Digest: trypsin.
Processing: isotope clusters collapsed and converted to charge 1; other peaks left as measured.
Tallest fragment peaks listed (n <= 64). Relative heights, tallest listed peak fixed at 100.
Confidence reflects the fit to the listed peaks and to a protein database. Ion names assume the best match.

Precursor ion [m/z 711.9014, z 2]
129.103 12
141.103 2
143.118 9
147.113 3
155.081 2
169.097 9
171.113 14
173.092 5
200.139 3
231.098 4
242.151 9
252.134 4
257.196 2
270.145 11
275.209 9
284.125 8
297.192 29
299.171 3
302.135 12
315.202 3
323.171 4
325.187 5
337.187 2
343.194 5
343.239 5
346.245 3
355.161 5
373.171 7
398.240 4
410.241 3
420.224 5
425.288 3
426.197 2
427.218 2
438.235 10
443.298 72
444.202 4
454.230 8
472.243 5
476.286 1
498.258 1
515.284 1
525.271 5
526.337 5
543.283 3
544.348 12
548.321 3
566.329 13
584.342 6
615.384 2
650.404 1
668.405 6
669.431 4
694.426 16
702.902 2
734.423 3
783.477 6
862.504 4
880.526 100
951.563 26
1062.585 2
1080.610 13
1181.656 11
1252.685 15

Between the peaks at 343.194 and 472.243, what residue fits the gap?
Observed 129.049, residue mass 129.043, matched to glutamate (E).

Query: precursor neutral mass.
1421.788 Da, the result of (m/z minus 1.00728) times 2.

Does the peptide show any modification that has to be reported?
No reportable modification.

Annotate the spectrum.
147.113 → y1+
275.209 → y2+
346.245 → y3+
443.298 → y4+
544.348 → y5+
615.384 → y6+
783.477 → y8+
880.526 → y9+
951.563 → y10+
476.286 → y10++
1080.610 → y11+
1181.656 → y12+
1252.685 → y13+
171.113 → b2+
242.151 → b3+
343.194 → b4+
472.243 → b5+
543.283 → b6+
129.103 → y1-H2O+
257.196 → y2-H2O+
425.288 → y4-H2O+
526.337 → y5-H2O+
694.426 → y7-H2O+
1062.585 → y11-H2O+
325.187 → b4-H2O+
454.230 → b5-H2O+
525.271 → b6-H2O+
143.118 → a2+
315.202 → a4+
515.284 → a6+
702.902 → prec-H2O++
141.103 → int(AP-CO)
155.081 → int(AT-H2O)
169.097 → int(AP)
173.092 → int(AT)
200.139 → int(AK)
231.098 → int(TE)
252.134 → int(PAT-H2O)
270.145 → int(PAT)
284.125 → int(ATE-H2O)
297.192 → int(PAK)
302.135 → int(ATE)
337.187 → int(APAP)
373.171 → int(ATEA)
398.240 → int(TPAK)
438.235 → int(PAPAT)
566.329 → int(PATPAK)

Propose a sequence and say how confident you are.
AVATEAPAPATPAKK [firm, 99%]

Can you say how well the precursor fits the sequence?
Theoretical m/z 711.9012; mass error +0.3 ppm.